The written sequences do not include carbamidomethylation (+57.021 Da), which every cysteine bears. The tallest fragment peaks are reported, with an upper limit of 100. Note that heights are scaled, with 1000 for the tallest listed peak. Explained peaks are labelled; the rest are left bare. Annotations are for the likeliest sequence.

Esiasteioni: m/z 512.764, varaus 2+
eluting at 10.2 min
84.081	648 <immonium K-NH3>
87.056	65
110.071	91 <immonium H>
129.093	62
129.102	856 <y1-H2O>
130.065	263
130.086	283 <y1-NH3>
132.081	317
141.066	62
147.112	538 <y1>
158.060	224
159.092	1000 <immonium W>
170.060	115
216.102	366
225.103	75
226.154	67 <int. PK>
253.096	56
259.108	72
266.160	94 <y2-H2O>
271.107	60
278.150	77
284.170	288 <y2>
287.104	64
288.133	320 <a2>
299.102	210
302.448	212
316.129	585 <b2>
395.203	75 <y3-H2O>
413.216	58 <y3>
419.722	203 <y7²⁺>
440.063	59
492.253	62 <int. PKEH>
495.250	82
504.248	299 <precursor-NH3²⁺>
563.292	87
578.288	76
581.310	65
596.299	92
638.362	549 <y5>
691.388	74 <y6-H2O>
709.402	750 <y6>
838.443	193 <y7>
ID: WEAPKEHK [almost certain]
Formula: C47H69N13O13
Theoretical neutral mass: 1023.5138 Da
Bond coverage: 6 of 7
Protein's organism: Homo sapiens
Neutral mass: 1023.513 Da
Cleavage: one end was not made by the enzyme
Order not fixed by the main ion series: P4-K5

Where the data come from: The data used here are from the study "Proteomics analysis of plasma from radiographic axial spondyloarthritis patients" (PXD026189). The sample was prepared from Homo sapiens. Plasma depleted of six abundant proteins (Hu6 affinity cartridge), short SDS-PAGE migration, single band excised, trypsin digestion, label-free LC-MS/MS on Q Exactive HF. The sample: material: depleted plasma; treatment: adalimumab; clinical group: axial spondyloarthritis, non-responder. Enzyme used for proteolysis: trypsin. MS used: Q Exactive HF.